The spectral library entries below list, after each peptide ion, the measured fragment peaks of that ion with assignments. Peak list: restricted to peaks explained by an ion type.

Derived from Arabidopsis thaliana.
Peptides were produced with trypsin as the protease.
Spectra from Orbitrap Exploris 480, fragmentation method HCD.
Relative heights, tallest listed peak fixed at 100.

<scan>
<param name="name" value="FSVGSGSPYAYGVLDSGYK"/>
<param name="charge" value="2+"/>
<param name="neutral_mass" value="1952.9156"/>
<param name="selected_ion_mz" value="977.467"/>
<moz>1332.643 838.428 120.081 1001.492 1072.530 682.341 454.229 235.108 1476.709 569.253 1621.749 129.102 136.075 316.165 1620.760 147.112 1235.596 207.112 1419.665 666.828 332.159 217.097 367.196 1314.637 289.114 391.198 781.398 1563.750 187.107 145.061</moz>
<abundance>100 63 49 45 42 40 36 30 24 23 22 22 21 19 19 19 18 16 16 14 13 13 10 10 10 10 9 9 9 8</abundance>
<assignment>"y12" "y8" "imm F" "y9" "y10" "y6" "y4" "b2" "y14" "y5" "y16+i" "y1-H2O" "imm Y" "b3-H2O" "y16" "y1" "y11" "a2" "y13" "y12²⁺" "internal PYA" "b2-H2O" "y3" "y12-H2O" "internal GSGS" "b4" "y7" "y15" "internal SV" "internal GS"</assignment>
</scan>
Assignment confidence: 99%